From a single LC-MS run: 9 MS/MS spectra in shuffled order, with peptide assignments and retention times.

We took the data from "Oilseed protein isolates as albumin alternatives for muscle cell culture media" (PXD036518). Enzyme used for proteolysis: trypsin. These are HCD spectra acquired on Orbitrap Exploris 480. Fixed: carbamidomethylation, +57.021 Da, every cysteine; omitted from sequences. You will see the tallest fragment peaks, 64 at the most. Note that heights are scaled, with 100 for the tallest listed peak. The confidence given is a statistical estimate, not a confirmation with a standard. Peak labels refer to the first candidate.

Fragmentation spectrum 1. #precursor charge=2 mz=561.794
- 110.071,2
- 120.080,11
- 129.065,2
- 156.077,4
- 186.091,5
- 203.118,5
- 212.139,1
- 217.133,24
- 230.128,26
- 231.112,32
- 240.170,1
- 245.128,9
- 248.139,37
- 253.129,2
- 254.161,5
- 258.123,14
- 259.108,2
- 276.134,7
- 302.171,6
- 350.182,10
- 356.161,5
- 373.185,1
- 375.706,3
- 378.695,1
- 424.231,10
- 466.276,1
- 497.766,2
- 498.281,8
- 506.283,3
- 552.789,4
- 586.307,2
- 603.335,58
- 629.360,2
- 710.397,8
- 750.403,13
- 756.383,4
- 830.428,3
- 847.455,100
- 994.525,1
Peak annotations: y1 +H = 156.077; y2 +P = 253.129; y3 +P = 350.182; y4 +R = 506.283; y5 +P = 603.335; y5++ = 302.171; y6 +F = 750.403; y6++ = 375.706; y7 +P = 847.455; y7++ = 424.231; y8 +F = 994.525; y8++ = 497.766; b2 +QF = 276.134; b3 +P = 373.185; y5-NH3 = 586.307; y7-NH3 = 830.428; b2-H2O = 258.123; b2-NH3 = 259.108; b3-NH3 = 356.161; b6-NH3 = 756.383; b6-NH3++ = 378.695; a2 = 248.139; p-H2O++ = 552.789; internal-FP-CO = 217.133; internal-FP = 245.128; internal-PR = 254.161; internal-PFPR = 498.281; imm. H = 110.071; imm. F = 120.080
Likeliest peptide: QFPFPRPPH, 0.99
Elution time: 42.0 minutes

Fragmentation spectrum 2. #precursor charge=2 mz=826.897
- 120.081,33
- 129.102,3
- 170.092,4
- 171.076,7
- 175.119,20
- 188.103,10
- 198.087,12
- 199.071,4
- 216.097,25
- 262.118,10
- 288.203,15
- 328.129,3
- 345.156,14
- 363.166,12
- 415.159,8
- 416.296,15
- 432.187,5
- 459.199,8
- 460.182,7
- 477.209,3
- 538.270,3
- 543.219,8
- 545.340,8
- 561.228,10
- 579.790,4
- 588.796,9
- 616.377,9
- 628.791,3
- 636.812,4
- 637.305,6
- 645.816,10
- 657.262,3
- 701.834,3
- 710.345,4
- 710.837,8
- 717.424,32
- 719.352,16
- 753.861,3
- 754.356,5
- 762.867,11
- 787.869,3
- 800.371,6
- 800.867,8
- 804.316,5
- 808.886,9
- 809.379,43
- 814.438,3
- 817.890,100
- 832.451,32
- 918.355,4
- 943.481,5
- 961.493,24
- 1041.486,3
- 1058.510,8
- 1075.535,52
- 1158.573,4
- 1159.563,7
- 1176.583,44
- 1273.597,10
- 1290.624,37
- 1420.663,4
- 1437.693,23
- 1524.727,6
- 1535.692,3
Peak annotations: y1 +R = 175.119; y2 +L = 288.203; y3 +K = 416.296; y4 +E = 545.340; y5 +A = 616.377; y6 +T = 717.424; y7 +D = 832.451; y8 +E = 961.493; y9 +N = 1075.535; y9++ = 538.270; y10 +T = 1176.583; y10++ = 588.796; y11 +N = 1290.624; y11++ = 645.816; y12 +F = 1437.693; y12++ = 719.352; y13 +S = 1524.727; y13++ = 762.867; b2 +QS = 216.097; b3 +F = 363.166; b4 +N = 477.209; y7-H2O = 814.438; y8-H2O = 943.481; y9-NH3 = 1058.510; y10-H2O = 1158.573; y10-NH3 = 1159.563; y10-H2O++ = 579.790; y11-NH3 = 1273.597; y11-H2O++ = 636.812; y11-NH3++ = 637.305; y12-NH3 = 1420.663; y12-H2O++ = 710.345; y12-NH3++ = 710.837; y13-H2O++ = 753.861; y13-NH3++ = 754.356; b2-H2O = 198.087; b2-NH3 = 199.071; b3-H2O = 345.156; b4-H2O = 459.199; b4-NH3 = 460.182; b5-NH3 = 561.228; b7-NH3 = 804.316; b8-H2O = 918.355; a2 = 188.103; p-H2O++ = 817.890; internal-FN = 262.118; imm. F = 120.081
Likeliest peptide: QSFNTNEDTAEKLR, 0.99
Elution time: 33.8 minutes

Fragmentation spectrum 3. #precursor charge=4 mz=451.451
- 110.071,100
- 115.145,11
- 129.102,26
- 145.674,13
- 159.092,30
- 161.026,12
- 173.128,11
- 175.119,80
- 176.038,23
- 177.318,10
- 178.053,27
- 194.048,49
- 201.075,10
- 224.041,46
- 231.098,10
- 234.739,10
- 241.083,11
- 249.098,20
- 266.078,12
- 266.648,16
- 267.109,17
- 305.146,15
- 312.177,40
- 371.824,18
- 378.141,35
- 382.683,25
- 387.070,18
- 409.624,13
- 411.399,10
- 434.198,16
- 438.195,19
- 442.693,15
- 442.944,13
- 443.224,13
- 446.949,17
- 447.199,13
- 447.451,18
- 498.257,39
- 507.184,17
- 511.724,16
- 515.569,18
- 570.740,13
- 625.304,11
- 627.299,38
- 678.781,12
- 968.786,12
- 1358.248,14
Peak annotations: y1 +R = 175.119; y2 +H = 312.177; y3 +W = 498.257; y4 +E = 627.299; y5++ +H = 382.683; y6++ +E = 447.199; y7++ +E = 511.724; y11+++ = 515.569; y4-H2O++ = 305.146; y6-H2O++ = 438.195; b2-H2O = 241.083; b3-H2O = 378.141; b4-H2O = 507.184; a2 = 231.098; p-H2O++++ = 446.949; internal-EH-H2O = 249.098; internal-EH = 267.109; imm. H = 110.071; imm. W = 159.092
Likeliest peptide: EEHEQKEEHEWHR, 0.99
Elution time: 28.8 minutes

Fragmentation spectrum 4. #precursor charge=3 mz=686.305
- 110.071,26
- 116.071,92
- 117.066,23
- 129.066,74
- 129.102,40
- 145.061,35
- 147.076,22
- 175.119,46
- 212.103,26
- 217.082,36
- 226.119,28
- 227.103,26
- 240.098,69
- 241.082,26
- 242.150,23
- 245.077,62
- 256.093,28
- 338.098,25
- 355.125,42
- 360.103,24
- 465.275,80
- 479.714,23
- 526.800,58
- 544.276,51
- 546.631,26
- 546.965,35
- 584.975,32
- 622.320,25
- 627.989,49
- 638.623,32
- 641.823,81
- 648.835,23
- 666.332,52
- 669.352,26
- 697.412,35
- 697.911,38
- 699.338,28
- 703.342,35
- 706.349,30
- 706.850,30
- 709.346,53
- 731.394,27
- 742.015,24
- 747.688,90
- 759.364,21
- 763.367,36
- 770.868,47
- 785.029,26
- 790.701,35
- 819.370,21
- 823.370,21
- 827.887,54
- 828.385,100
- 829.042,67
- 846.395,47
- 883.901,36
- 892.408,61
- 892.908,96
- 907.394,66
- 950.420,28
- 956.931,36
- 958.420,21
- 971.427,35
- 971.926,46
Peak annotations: y1 +P = 116.071; y6 = 731.394; y10++ = 641.823; y11++ +D = 699.338; y12++ +Q = 763.367; y13++ +E = 827.887; y14++ +E = 892.408; y15++ +E = 956.931; b2 +GS = 145.061; b15++ = 907.394; b16++ +Q = 971.427; y2-H2O = 226.119; y2-NH3 = 227.103; y13-NH3++ = 819.370; y14-NH3++ = 883.901; b3-H2O = 256.093; a2 = 117.066; imm. H = 110.071; y13++ M+1 = 828.385; y14++ M+1 = 892.908; b16++ M+1 = 971.926
Likeliest peptide: GSEEEQDEREHPRPHQP, 0.99
Elution time: 16.3 minutes

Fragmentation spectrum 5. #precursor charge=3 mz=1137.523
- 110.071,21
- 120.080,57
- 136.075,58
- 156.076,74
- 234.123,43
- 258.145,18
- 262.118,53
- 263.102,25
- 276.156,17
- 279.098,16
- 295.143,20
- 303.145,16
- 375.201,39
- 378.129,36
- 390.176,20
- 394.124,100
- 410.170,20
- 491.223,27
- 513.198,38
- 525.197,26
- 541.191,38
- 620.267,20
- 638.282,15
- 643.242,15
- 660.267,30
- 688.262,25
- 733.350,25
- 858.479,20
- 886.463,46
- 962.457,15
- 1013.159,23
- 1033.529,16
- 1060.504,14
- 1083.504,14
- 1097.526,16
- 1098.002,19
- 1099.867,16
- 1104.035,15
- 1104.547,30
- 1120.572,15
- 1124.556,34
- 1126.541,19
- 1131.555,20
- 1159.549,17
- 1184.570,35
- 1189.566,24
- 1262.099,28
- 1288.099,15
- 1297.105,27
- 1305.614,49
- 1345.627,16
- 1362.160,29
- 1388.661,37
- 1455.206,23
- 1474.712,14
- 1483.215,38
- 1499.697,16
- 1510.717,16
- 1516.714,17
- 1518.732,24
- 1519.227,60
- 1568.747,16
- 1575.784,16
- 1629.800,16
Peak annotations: y1 +H = 156.076; y2 +F = 303.145; y3 +S = 390.176; y4 +T = 491.223; y5 +E = 620.267; y6 +L = 733.350; y9 +HNI = 1097.526; y10 +S = 1184.570; y12 +GF = 1388.661; y13 +Q = 1516.714; y14 +L = 1629.800; y19++ = 1104.035; y22++ +STQ = 1262.099; y23++ +S = 1305.614; y24++ +L = 1362.160; b2 +YD = 279.098; b3 +D = 394.124; b4 +F = 541.191; b5 +F = 688.262; y13-NH3 = 1499.697; y20-NH3++ = 1159.549; y23-NH3++ = 1297.105; a4 = 513.198; a5 = 660.267; internal-DF = 263.102; internal-FF = 295.143; internal-DDF = 378.129; internal-DFF = 410.170; internal-DDFF = 525.197; imm. H = 110.071; imm. F = 120.080; imm. Y = 136.075
Likeliest peptide: YDDFFLSSTQAQQSYLQGFSHNILETSFH, 0.99
Elution time: 66.3 minutes

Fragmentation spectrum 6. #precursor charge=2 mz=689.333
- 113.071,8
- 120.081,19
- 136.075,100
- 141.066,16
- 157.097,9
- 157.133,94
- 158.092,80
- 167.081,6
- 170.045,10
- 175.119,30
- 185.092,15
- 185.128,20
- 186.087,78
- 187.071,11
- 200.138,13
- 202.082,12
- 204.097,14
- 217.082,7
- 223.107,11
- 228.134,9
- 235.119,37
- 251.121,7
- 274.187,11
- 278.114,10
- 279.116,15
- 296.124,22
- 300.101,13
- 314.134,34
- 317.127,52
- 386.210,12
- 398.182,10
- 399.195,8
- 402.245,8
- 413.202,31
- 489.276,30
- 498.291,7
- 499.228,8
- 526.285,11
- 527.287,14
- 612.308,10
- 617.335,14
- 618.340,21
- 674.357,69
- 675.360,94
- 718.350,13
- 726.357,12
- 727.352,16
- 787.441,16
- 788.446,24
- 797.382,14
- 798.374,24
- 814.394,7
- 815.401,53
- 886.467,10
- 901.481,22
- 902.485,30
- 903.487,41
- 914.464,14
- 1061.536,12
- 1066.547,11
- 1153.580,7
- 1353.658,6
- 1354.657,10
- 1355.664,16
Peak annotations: y2 +NA = 204.097; y6 = 718.350; y7 +P = 815.401; y8 +V = 914.464; y9 +F = 1061.536; b2 +NA = 186.087; b3 +M = 317.127; y2-NH3 = 187.071; y7-NH3 = 798.374; b3-NH3 = 300.101; a2 = 158.092; internal-PHY = 398.182; internal-PHYT = 499.228; internal-PHYTL = 612.308; internal-PHYTLN = 726.357; imm. F = 120.081; imm. Y = 136.075
Likeliest peptide: NAMFVPHYTLNA, 0.99
Elution time: 50.6 minutes

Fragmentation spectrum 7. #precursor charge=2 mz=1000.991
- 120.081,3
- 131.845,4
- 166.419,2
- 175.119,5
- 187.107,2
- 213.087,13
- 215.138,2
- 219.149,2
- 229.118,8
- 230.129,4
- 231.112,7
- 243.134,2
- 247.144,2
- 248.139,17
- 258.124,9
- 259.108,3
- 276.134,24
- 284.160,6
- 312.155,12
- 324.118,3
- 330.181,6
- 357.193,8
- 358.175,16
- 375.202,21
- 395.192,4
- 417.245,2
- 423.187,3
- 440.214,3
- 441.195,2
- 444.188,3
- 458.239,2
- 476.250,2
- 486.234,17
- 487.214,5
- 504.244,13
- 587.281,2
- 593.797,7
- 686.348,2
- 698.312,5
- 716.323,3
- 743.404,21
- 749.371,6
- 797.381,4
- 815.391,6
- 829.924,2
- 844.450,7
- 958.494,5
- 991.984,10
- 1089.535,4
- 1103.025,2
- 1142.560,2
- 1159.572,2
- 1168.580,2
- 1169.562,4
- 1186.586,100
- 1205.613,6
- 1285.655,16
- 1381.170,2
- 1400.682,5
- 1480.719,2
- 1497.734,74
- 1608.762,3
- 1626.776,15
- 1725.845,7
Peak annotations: y1 +R = 175.119; y3 +LE = 417.245; y7 = 743.404; y8 +T = 844.450; y9 +N = 958.494; y10 +M = 1089.535; y11 +P = 1186.586; y11++ = 593.797; y12 +V = 1285.655; y13 +D = 1400.682; y14 +P = 1497.734; y14++ = 749.371; y15 +E = 1626.776; y16 +V = 1725.845; b2 +QF = 276.134; b3 +V = 375.202; b4 +E = 504.244; b6 +PD = 716.323; b7 +V = 815.391; y11-H2O = 1168.580; y11-NH3 = 1169.562; y14-NH3 = 1480.719; y15-H2O = 1608.762; b2-H2O = 258.124; b2-NH3 = 259.108; b3-H2O = 357.193; b3-NH3 = 358.175; b4-H2O = 486.234; b4-NH3 = 487.214; b6-H2O = 698.312; b7-H2O = 797.381; a2 = 248.139; a4 = 476.250; p-H2O++ = 991.984; internal-PD = 213.087; internal-LE-CO = 215.138; internal-FV-CO = 219.149; internal-VE = 229.118; internal-LE = 243.134; internal-FV = 247.144; internal-PDV = 312.155; internal-VEPD = 441.195; internal-PMNT = 444.188; imm. F = 120.081
Likeliest peptide: QFVEPDVPMNTPGTALER, 0.99
Elution time: 51.9 minutes

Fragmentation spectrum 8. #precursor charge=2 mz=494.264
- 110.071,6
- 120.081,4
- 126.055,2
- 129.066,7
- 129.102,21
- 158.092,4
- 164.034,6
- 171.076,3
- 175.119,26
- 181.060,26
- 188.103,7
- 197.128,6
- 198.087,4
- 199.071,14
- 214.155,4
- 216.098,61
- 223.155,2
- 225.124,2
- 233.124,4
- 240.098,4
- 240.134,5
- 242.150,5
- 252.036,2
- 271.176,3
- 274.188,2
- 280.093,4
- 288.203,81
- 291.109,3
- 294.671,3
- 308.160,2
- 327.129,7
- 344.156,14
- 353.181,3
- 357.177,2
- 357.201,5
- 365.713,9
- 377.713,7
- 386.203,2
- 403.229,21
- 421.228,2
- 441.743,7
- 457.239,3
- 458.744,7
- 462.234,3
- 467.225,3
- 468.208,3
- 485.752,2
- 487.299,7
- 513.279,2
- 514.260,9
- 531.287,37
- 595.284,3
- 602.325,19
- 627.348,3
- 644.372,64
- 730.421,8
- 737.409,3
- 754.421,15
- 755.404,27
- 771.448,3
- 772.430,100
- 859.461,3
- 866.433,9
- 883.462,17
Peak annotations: y1 +R = 175.119; y2 +L = 288.203; y3 +N[Deamidated] = 403.229; y4 +Q = 531.287; y5 +L = 644.372; y6 +Q = 772.430; b2 +SQ = 216.098; b3 +Q = 344.156; b4 +L = 457.239; y1-NH3 = 158.092; y2-NH3 = 271.176; y3-NH3 = 386.203; y4-H2O = 513.279; y4-NH3 = 514.260; y5-NH3 = 627.348; y6-NH3 = 755.404; y7-NH3 = 883.462; b2-H2O = 198.087; b2-NH3 = 199.071; b3-NH3 = 327.129; a2 = 188.103; p-NH3++ = 485.752; internal-QL-CO = 214.155; internal-QL = 242.150; internal-LQN[Deamidated] = 357.177
Likeliest peptide: SQQLQN[Deamidated]LR, 0.99
Elution time: 33.7 minutes

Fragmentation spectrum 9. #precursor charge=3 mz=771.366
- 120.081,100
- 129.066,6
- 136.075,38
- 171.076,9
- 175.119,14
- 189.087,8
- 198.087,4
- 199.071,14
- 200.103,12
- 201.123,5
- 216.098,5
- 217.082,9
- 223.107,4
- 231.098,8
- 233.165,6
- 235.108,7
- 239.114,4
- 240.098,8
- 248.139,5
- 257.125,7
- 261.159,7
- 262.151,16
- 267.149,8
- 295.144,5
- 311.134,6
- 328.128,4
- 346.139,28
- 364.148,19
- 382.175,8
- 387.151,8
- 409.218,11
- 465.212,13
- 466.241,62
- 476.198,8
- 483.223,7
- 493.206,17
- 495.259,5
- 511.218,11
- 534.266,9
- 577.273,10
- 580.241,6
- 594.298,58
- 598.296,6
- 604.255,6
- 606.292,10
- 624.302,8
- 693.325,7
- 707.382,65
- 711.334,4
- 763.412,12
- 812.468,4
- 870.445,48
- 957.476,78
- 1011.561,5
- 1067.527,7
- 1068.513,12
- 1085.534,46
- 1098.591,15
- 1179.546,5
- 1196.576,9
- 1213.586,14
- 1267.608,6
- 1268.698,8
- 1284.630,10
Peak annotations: y1 +R = 175.119; y2 +S = 262.151; y3 +F = 409.218; y4 +G = 466.241; y5 +Q = 594.298; y6 +L = 707.382; y7 +Y = 870.445; y8 +S = 957.476; y9 +Q = 1085.534; y10 +Q = 1213.586; y11 +A = 1284.630; b2 +ES = 217.082; b3 +F = 364.148; b4 +F = 511.218; b5 +L = 624.302; b6 +S = 711.334; y5-NH3 = 577.273; y9-H2O = 1067.527; y9-NH3 = 1068.513; y9-H2O++ = 534.266; y10-NH3 = 1196.576; y10-H2O++ = 598.296; y11-NH3 = 1267.608; b2-H2O = 199.071; b3-H2O = 346.139; b4-H2O = 493.206; b5-H2O = 606.292; b6-H2O = 693.325; a2 = 189.087; a4 = 483.223; internal-QS-H2O = 198.087; internal-AQ = 200.103; internal-LS = 201.123; internal-QS = 216.098; internal-TE = 231.098; internal-FL-CO = 233.165; internal-SF = 235.108; internal-QQ = 257.125; internal-FL = 261.159; internal-FF-CO = 267.149; internal-FF = 295.144; internal-SFF = 382.175; internal-SFFL = 495.259; imm. F = 120.081; imm. Y = 136.075
Likeliest peptide: ESFFLSSTEAQQSYLQGFSR, 0.99
Elution time: 59.9 minutes